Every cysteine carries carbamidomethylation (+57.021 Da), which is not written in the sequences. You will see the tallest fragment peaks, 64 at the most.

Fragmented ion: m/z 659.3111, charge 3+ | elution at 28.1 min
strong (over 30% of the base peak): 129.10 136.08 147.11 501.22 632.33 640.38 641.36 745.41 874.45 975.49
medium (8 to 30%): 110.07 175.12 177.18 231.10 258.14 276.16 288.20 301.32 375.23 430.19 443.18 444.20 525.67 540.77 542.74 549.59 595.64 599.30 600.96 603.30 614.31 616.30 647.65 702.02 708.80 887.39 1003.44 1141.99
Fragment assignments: 745.41 -> y6 | 129.10 -> y1-H2O | 874.45 -> y7 | 501.22 -> b8++ | 147.11 -> y1 | 136.08 -> immonium Y | 632.33 -> y5 | 110.07 -> immonium H | 887.39 -> b7 | 542.74 -> b9-H2O++ | 375.23 -> y3 | 258.14 -> y2-H2O | 444.20 -> b7++ | 276.16 -> y2 | 231.10 -> int TE
Putative peptide: VKDHEDYNTELQEVEK (confident)
Chemical formula: C84H130N22O33
Matched intensity: 55%
Bonds covered: 8 of 15
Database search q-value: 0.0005
From protein: Nesprin-1 (Syne1, Q6ZWR6)
Organism: Mus musculus

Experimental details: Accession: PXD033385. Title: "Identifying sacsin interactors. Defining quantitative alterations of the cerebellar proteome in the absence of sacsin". The study's record names Homo sapiens and Mus musculus. Conditions of this sample: strain: C57BL/6; material: cerebellum; genotype: Sacs knockout; extract: whole tissue lysate (8 M urea); method: Orbitrap Exploris 480. Proteolysis was carried out with trypsin. How were the ions fragmented? By HCD.